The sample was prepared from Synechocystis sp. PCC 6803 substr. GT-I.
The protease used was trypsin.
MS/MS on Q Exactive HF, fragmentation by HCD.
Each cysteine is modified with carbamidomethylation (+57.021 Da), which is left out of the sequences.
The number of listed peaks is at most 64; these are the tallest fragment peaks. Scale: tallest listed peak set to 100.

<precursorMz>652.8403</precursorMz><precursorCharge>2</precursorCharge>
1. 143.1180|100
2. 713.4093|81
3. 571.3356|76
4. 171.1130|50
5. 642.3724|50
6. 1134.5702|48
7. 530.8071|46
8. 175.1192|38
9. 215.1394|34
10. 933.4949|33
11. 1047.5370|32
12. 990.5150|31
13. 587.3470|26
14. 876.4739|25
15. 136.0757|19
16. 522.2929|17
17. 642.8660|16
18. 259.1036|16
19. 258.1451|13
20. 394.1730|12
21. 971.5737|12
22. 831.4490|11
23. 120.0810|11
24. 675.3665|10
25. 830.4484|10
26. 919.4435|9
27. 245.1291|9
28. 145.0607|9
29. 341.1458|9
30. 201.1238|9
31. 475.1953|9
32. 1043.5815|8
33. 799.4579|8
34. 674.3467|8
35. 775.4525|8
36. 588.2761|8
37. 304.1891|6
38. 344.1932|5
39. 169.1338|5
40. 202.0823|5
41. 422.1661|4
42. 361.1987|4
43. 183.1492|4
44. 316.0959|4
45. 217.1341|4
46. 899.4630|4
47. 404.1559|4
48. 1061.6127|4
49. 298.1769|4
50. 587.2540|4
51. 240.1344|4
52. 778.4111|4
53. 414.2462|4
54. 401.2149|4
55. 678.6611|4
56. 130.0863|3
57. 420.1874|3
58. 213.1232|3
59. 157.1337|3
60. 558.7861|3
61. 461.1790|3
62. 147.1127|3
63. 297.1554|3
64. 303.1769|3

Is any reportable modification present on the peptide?
No, none to report.

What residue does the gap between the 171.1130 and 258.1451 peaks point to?
The residue mass of serine (S) is 87.0320, which matches the gap of 87.0321.

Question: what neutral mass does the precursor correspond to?
1303.666 Da, i.e. (m/z − 1.00728) × 2.

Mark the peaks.
* 136.0757 = Imm-Y
* 143.1180 = a2
* 145.0607 = internal SG
* 171.1130 = b2
* 175.1192 = y1
* 201.1238 = internal IS
* 202.0823 = internal SGG
* 240.1344 = b3-H2O
* 258.1451 = b3
* 259.1036 = internal SGGG
* 297.1554 = b4-H2O
* 361.1987 = y2
* 558.7861 = y11-H2O²⁺
* 571.3356 = y4
* 642.3724 = y5
* 713.4093 = y6
* 876.4739 = y7
* 933.4949 = y8
* 990.5150 = y9
* 1047.5370 = y10
* 1134.5702 = y11

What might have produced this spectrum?
GISGGGYAAPIWR
ID confidence: very high

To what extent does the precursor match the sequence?
Computed m/z 652.8409, giving -1.0 ppm error.

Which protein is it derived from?
Penicillin-binding protein 1B (mrcA, P74216), residues 606 to 618.

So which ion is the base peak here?
m/z 143.1180: a2, the first 2 residues (GI), charge 1+, minus CO.

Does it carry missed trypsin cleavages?
Missed sites: 0.